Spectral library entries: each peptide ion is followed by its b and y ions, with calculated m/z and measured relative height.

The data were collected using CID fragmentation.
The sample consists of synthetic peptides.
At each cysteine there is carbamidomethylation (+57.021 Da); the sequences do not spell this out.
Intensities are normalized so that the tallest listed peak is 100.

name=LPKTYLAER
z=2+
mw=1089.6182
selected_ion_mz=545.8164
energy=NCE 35
m/z	I [%]	Annotation
175.119	6.7	y(1)
211.144	6.4	b(2)
244.645	0.9	y(4)^2+
302.179	0.8	b(5)^2+
304.162	3.3	y(2)
326.177	0.1	y(5)^2+
339.239	13.5	b(3)
375.199	7.4	y(3)
394.239	0.3	b(7)^2+
440.748	89.4	y(7)^2+
488.283	13.7	y(4)
489.274	100.0	y(8)^2+
603.350	4.2	b(5)
651.346	30.6	y(5)
716.434	6.2	b(6)
752.394	64.2	y(6)
787.471	2.7	b(7)
880.489	26.3	y(7)
916.514	10.5	b(8)
977.541	2.9	y(8)

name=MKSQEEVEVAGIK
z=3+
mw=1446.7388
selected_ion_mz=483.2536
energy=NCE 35
m/z	I [%]	Annotation
147.113	5.3	y(1)
159.113	0.3	y(3)^2+
174.091	0.5	b(3)^2+
238.120	1.0	b(4)^2+
244.166	5.6	y(5)^2+
260.143	19.5	b(2)
260.197	19.5	y(2)
302.642	5.5	b(5)^2+
308.687	3.6	y(6)^2+
317.218	28.3	y(3)
347.175	1.8	b(3)
358.221	41.2	y(7)^2+
367.163	23.5	b(6)^2+
388.255	30.2	y(4)
416.697	29.9	b(7)^2+
422.742	5.4	y(8)^2+
475.233	61.3	b(4)
487.264	9.2	y(9)^2+
487.324	9.2	y(5)
530.753	10.6	b(9)^2+
551.293	4.5	y(10)^2+
566.271	10.2	b(10)^2+
594.782	38.9	b(11)^2+
594.809	38.9	y(11)^2+
604.276	10.5	b(5)
616.366	100.0	y(6)
651.324	15.4	b(12)^2+
658.856	68.8	y(12)^2+
715.435	40.5	y(7)
733.319	27.8	b(6)
832.387	11.8	b(7)
844.477	5.6	y(8)
961.430	4.7	b(8)
973.520	1.0	y(9)
1060.498	0.2	b(9)
1101.579	0.2	y(10)
1188.557	0.2	b(11)
1188.611	0.2	y(11)

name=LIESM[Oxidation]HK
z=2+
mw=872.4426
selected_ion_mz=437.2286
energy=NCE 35
m/z	I [%]	Annotation
147.113	5.3	y(1)
227.175	21.6	b(2)
284.172	2.3	y(2)
324.145	8.4	y(5)^2+
356.218	5.9	b(3)
364.176	1.1	b(6)^2+
380.687	25.7	y(6)^2+
431.207	7.6	y(3)
443.250	0.8	b(4)
518.239	11.0	y(4)
647.282	100.0	y(5)
727.344	8.0	b(6)
760.366	5.4	y(6)

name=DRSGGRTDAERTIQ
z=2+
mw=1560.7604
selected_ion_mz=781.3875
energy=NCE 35
m/z	I [%]	Annotation
260.160	0.9	y(2)
272.135	1.4	b(2)
359.167	1.3	b(3)
361.208	0.3	y(3)
416.189	0.3	b(4)
423.197	0.8	b(8)^2+
458.715	0.2	b(9)^2+
467.235	0.5	y(8)^2+
473.210	1.4	b(5)
517.309	11.4	y(4)
523.237	2.1	b(10)^2+
601.287	8.2	b(11)^2+
602.307	6.2	y(11)^2+
629.311	6.6	b(6)
646.352	1.4	y(5)
651.811	4.8	b(12)^2+
708.353	32.5	b(13)^2+
717.389	33.5	y(6)
723.874	100.0	y(13)^2+
832.416	4.6	y(7)
845.386	10.7	b(8)
916.423	1.5	b(9)
933.464	2.3	y(8)
1045.466	4.0	b(10)
1089.565	0.9	y(9)
1203.608	0.3	y(11)
1290.640	1.2	y(12)
1302.615	1.7	b(12)
1415.699	2.9	b(13)

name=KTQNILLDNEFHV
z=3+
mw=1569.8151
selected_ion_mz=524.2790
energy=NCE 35
m/z	I [%]	Annotation
230.150	3.0	b(2)
236.629	0.8	b(4)^2+
255.145	39.6	y(2)
266.132	0.9	y(4)^2+
293.171	14.5	b(5)^2+
323.153	4.5	y(5)^2+
349.713	62.0	b(6)^2+
358.208	3.3	b(3)
380.667	10.6	y(6)^2+
402.214	25.0	y(3)
406.255	46.6	b(7)^2+
437.209	30.8	y(7)^2+
463.769	12.6	b(8)^2+
472.251	15.3	b(4)
493.751	21.8	y(8)^2+
531.256	5.5	y(4)
550.293	3.7	y(9)^2+
585.312	100.0	b(10)^2+
585.336	100.0	b(5)
607.314	3.8	y(10)^2+
645.299	20.9	y(5)
658.846	14.6	b(11)^2+
671.344	6.5	y(11)^2+
698.420	54.9	b(6)
721.867	6.3	y(12)^2+
727.375	54.1	b(12)^2+
760.326	46.9	y(6)
811.504	9.1	b(7)
873.410	49.7	y(7)
926.531	3.3	b(8)
986.494	5.2	y(8)
1040.573	0.5	b(9)
1099.578	0.1	y(9)
1169.616	0.1	b(10)

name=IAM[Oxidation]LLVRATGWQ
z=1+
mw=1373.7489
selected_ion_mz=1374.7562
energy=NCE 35
m/z	I [%]	Annotation
445.248	4.5	b(4)
558.332	1.9	b(5)
657.400	9.9	b(6)
718.363	10.7	y(6)
813.502	24.1	b(7)
817.432	2.8	y(7)
884.539	10.4	b(8)
930.516	9.4	y(8)
985.586	7.1	b(9)
1042.608	10.6	b(10)
1043.600	38.6	y(9)
1190.635	9.7	y(10)
1228.687	100.0	b(11)
1261.672	12.1	y(11)

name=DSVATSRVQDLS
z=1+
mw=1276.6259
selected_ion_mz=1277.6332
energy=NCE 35
m/z	I [%]	Annotation
373.172	0.1	b(4)
462.219	0.1	y(4)
474.219	0.2	b(5)
561.251	0.2	b(6)
561.288	0.2	y(5)
717.353	3.7	b(7)
717.389	3.7	y(6)
804.421	1.3	y(7)
816.421	1.1	b(8)
905.469	0.9	y(8)
944.480	25.4	b(9)
976.506	1.2	y(9)
1059.506	100.0	b(10)
1075.574	2.3	y(10)
1162.606	75.9	y(11)
1172.591	13.5	b(11)

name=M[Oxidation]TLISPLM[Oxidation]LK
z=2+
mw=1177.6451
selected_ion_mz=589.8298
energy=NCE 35
m/z	I [%]	Annotation
249.090	34.0	b(2)
260.197	1.7	y(2)
309.188	0.2	y(5)^2+
352.704	0.6	y(6)^2+
362.174	35.2	b(3)
407.232	1.9	y(3)
409.246	0.4	y(7)^2+
465.788	0.7	y(8)^2+
475.258	37.5	b(4)
516.312	1.7	y(9)^2+
520.316	1.3	y(4)
562.291	10.3	b(5)
617.369	21.8	y(5)
659.343	0.5	b(6)
704.401	100.0	y(6)
772.427	1.0	b(7)
817.485	76.5	y(7)
919.463	2.7	b(8)
930.569	23.3	y(8)
1031.617	2.5	y(9)
1032.547	3.8	b(9)

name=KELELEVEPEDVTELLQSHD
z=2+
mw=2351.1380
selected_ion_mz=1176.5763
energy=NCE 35
m/z	I [%]	Annotation
358.136	5.3	y(3)
371.229	2.9	b(3)
486.194	10.2	y(4)
500.271	6.7	b(4)
599.278	19.7	y(5)
613.356	13.9	b(5)
643.299	1.5	y(11)^2+
656.319	2.7	b(11)^2+
712.362	16.6	y(6)
742.398	21.4	b(6)
756.347	3.0	y(13)^2+
756.377	3.0	b(13)^2+
820.899	0.8	b(14)^2+
841.405	49.9	y(7)
841.467	49.9	b(7)
870.402	5.6	y(15)^2+
877.441	4.5	b(15)^2+
942.453	28.8	y(8)
970.509	100.0	b(8)
991.465	8.1	y(17)^2+
998.012	3.5	b(17)^2+
1041.521	34.4	y(9)
1041.528	34.4	b(18)^2+
1067.562	4.7	b(9)
1110.057	22.2	b(19)^2+
1112.529	99.6	y(19)^2+
1156.548	15.1	y(10)

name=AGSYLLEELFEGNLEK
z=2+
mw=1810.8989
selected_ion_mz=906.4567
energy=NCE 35
m/z	I [%]	Annotation
276.155	3.7	y(2)
379.161	2.9	b(4)
389.239	7.7	y(3)
475.253	0.9	y(8)^2+
492.245	9.0	b(5)
503.282	13.0	y(4)
539.774	0.2	y(9)^2+
560.304	57.8	y(5)
604.296	1.3	y(10)^2+
605.329	12.7	b(6)
689.346	53.3	y(6)
717.380	6.7	y(12)^2+
734.372	13.2	b(7)
836.415	100.0	y(7)
842.427	1.7	y(14)^2+
863.415	21.7	b(8)
949.499	42.3	y(8)
976.499	45.2	b(9)
1078.542	41.7	y(9)
1123.567	27.4	b(10)
1207.584	59.2	y(10)
1252.610	39.0	b(11)
1309.631	12.8	b(12)
1320.668	42.1	y(11)
1423.674	9.1	b(13)
1433.752	8.2	y(12)
1536.758	15.0	b(14)
1665.801	17.6	b(15)
1683.848	0.2	y(14)

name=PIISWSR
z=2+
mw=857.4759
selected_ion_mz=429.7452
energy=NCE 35
m/z	I [%]	Annotation
175.119	4.4	y(1)
211.144	36.3	b(2)
262.151	10.0	y(2)
268.135	0.1	y(4)^2+
324.228	12.8	b(3)
381.219	1.8	y(6)^2+
411.260	38.2	b(4)
448.230	9.0	y(3)
535.262	32.7	y(4)
597.340	46.7	b(5)
648.346	100.0	y(5)
684.372	0.6	b(6)
761.430	8.5	y(6)

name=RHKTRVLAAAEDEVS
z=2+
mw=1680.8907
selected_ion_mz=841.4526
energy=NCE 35
m/z	I [%]	Annotation
294.167	1.1	b(2)
334.161	0.9	y(3)
422.262	1.9	b(3)
446.285	0.6	b(7)^2+
517.323	2.0	b(9)^2+
523.310	0.9	b(4)
578.230	1.6	y(5)
580.301	2.1	y(11)^2+
617.362	18.2	b(11)^2+
630.825	3.1	y(12)^2+
649.268	5.5	y(6)
674.876	100.0	b(12)^2+
679.411	6.1	b(5)
720.305	1.5	y(7)
739.397	29.6	b(13)^2+
778.479	0.8	b(6)
788.931	21.1	b(14)^2+
791.342	0.3	y(8)
891.564	0.6	b(7)
904.426	0.4	y(9)
962.601	1.1	b(8)
1003.494	0.3	y(10)
1104.675	0.4	b(10)
1159.595	1.4	y(11)
1260.643	1.8	y(12)
1388.738	3.7	y(13)
1525.797	6.2	y(14)

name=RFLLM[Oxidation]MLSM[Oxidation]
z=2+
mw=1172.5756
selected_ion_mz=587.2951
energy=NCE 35
m/z	I [%]	Annotation
166.053	2.3	y(1)
253.085	49.1	y(2)
265.676	0.1	b(4)^2+
304.177	1.7	b(2)
339.194	0.7	b(5)^2+
366.169	10.5	y(3)
404.714	1.6	b(6)^2+
417.261	11.2	b(3)
461.256	5.7	b(7)^2+
497.210	21.7	y(4)
504.772	9.4	b(8)^2+
530.345	20.7	b(4)
644.245	15.2	y(5)
677.380	28.7	b(5)
757.329	8.6	y(6)
808.421	21.0	b(6)
870.413	1.9	y(7)
921.505	100.0	b(7)
1008.537	37.9	b(8)
1017.482	0.1	y(8)

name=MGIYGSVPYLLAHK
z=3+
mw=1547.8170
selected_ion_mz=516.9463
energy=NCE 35
m/z	I [%]	Annotation
147.113	0.1	y(1)
178.108	0.1	y(3)^2+
189.069	6.4	b(2)
234.650	0.1	y(4)^2+
284.172	0.6	y(2)
291.192	0.5	y(5)^2+
302.153	11.0	b(3)
355.209	1.6	y(3)
372.724	0.1	y(6)^2+
421.250	21.2	y(7)^2+
465.217	3.0	b(4)
468.293	2.1	y(4)
470.784	1.6	y(8)^2+
522.238	0.2	b(5)
542.811	32.7	y(10)^2+
581.377	1.7	y(5)
609.270	1.2	b(6)
624.343	100.0	y(11)^2+
680.885	29.1	y(12)^2+
701.863	0.4	b(13)^2+
708.339	1.5	b(7)
709.396	95.1	y(13)^2+
744.440	1.3	y(6)
805.391	0.4	b(8)
841.493	14.9	y(7)
940.561	0.6	y(8)
968.455	0.5	b(9)
1027.594	0.3	y(9)
1081.539	0.3	b(10)
1084.615	0.6	y(10)
1247.678	0.2	y(11)
1265.660	0.1	b(12)